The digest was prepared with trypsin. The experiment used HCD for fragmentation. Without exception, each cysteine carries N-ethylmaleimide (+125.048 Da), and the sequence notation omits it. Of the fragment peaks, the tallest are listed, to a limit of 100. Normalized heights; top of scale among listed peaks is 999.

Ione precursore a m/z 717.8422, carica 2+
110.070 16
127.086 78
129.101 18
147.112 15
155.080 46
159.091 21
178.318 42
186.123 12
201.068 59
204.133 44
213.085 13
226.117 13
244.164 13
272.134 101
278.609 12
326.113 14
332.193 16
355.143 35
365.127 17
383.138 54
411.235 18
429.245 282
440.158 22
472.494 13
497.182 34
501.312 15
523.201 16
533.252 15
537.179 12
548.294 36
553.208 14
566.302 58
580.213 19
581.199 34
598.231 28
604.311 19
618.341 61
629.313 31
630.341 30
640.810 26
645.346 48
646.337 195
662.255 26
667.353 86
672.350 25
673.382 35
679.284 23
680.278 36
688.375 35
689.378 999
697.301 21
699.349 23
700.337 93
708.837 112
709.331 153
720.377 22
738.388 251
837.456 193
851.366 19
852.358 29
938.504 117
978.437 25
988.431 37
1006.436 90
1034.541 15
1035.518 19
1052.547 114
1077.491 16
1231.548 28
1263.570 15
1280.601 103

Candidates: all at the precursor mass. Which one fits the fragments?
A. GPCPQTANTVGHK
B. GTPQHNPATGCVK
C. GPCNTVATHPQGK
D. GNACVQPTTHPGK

Answer C: GPCNTVATHPQGK.

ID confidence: almost certain
Matched peaks:
imm H 110.07
a2 127.09
y1-H2O 129.10
y1 147.11
b2 155.08
y2-H2O 186.12
y2 204.13
PQ internal 226.12
y3 332.19
a3 355.14
b3-H2O 365.13
b3 383.14
y4-H2O 411.24
y4 429.25
PCN internal 440.16
b4 497.18
y5 566.30
b5-H2O 580.21
b5-NH3 581.20
b5 598.23
y11++ 640.81
y6 667.35
b6-H2O 679.28
b6-NH3 680.28
b6 697.30
prec-H2O++ 708.84
prec-NH3++ 709.33
y7-H2O 720.38
y7 738.39
y8 837.46
b8-H2O 851.37
b8-NH3 852.36
y9 938.50
b9-H2O 988.43
b9 1006.44
y10-H2O 1034.54
y10-NH3 1035.52
y10 1052.55
b11 1231.55
y11-NH3 1263.57
y11 1280.60